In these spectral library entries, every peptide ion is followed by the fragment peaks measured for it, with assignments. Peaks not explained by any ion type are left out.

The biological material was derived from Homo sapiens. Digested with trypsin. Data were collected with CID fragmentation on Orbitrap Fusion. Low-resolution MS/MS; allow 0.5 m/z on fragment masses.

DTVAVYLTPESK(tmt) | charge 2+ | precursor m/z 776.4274
1) 376.27 | 19 y1
2) 387.14 | 5 b4
3) 468.18 | 5 b5-H2O
4) 486.25 | 10 b5
5) 649.28 | 13 b6
6) 672.28 | 6 y4-NH3
7) 689.37 | 100 y4
8) 690.30 | 5 y4 iso1
9) 744.42 | 29 b7-H2O
10) 745.36 | 6 b7-H2O iso1
11) 762.31 | 26 b7
12) 767.40 | 45 prec-H2O^2+
13) 790.42 | 44 y5
14) 791.43 | 6 y5 iso1
15) 835.42 | 8 a8
16) 845.38 | 30 b8-H2O
17) 863.41 | 62 b8
18) 864.50 | 7 b8 iso1
19) 903.47 | 20 y6
20) 1066.55 | 28 y7
21) 1176.49 | 11 b11
Reliability: 0.99

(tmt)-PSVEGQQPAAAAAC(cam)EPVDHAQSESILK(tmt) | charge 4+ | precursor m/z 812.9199
1) 376.26 | 32 y1
2) 377.21 | 4 y1 iso1
3) 489.34 | 100 y2
4) 490.32 | 19 y2 iso1
5) 602.34 | 6 y3
6) 668.86 | 9 b12^2+
7) 689.38 | 6 y4
8) 704.33 | 6 b13^2+
9) 921.02 | 76 y14^2+ or b25^3+
10) 955.40 | 7 b7
11) 1147.84 | 6 y20^2+
12) 1172.77 | 30 b21^2+
13) 1315.30 | 29 b24-H2O^2+
Reliability: 0.99

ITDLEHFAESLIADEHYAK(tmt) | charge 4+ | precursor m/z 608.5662
1) 215.11 | 5 b2
2) 376.24 | 5 y1
3) 438.87 | 9 y5^2+
4) 496.45 | 16 y6^2+ or y11-H2O^3+
5) 528.90 | 7 b9^2+
6) 531.97 | 57 y7^2+
7) 563.44 | 10 b10-H2O^2+
8) 572.25 | 11 b5 or b10^2+
9) 588.27 | 64 y8^2+
10) 614.91 | 9 y14-H2O^3+
11) 620.01 | 14 b11-H2O^2+
12) 628.96 | 20 b11^2+
13) 645.04 | 9 y9^2+
14) 685.51 | 15 b12^2+
15) 688.70 | 16 y10^2+
16) 721.07 | 8 b13^2+
17) 733.97 | 10 y17-H2O^3+
18) 739.97 | 100 y17^3+
19) 753.05 | 8 y11^2+
20) 773.68 | 38 y18^3+
21) 788.64 | 4 y12^2+
22) 1143.51 | 3 b10
Reliability: 0.99